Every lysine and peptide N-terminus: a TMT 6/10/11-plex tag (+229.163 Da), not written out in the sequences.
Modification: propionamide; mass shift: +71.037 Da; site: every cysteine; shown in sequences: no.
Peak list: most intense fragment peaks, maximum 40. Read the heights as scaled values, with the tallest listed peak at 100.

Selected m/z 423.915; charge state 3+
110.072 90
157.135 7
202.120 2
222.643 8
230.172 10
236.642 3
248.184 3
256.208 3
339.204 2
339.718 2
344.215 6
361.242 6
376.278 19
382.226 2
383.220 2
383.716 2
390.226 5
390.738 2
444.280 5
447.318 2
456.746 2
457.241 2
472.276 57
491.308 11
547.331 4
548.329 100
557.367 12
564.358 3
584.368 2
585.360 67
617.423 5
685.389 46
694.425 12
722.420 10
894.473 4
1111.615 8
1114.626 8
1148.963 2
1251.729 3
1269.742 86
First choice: NQLHGDK - secure
PTMs: only the fixed ones | Elemental formula: C49[13C]8H94N14[15N]2O16 | Intensity explained: 87% | Backbone bonds with an ion: 6 of 6 | Protein's organism: Mus musculus | Measured neutral mass: 1268.723 Da
Annotation: 376.278 is y1 | 491.308 is y2 | 548.329 is y3 | 685.389 is y4 | 344.215 is b1 | 472.276 is b2 | 585.360 is b3 | 722.420 is b4 | 390.226 is b5²⁺ | 894.473 is b6 | 390.738 is y5-H2O²⁺ | 444.280 is a2 | 557.367 is a3 | 694.425 is a4 | 1269.742 is precursor | 110.072 is imm(H) | 230.172 is cleaved tag

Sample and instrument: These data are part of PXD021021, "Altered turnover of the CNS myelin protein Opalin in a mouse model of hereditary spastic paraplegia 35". Sample: Mus musculus. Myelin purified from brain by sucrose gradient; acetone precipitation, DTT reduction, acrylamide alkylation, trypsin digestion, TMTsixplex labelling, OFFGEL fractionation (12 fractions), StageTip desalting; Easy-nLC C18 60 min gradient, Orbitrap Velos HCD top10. The sample: material: brain myelin; mixed conditions: wild type and FA2H knockout at 6, 13 and 17 months. The digest was prepared with trypsin. The data come from LTQ Orbitrap Velos. The peak lists were processed by MaxQuant, which moves fragments of known charge to their 1+ m/z.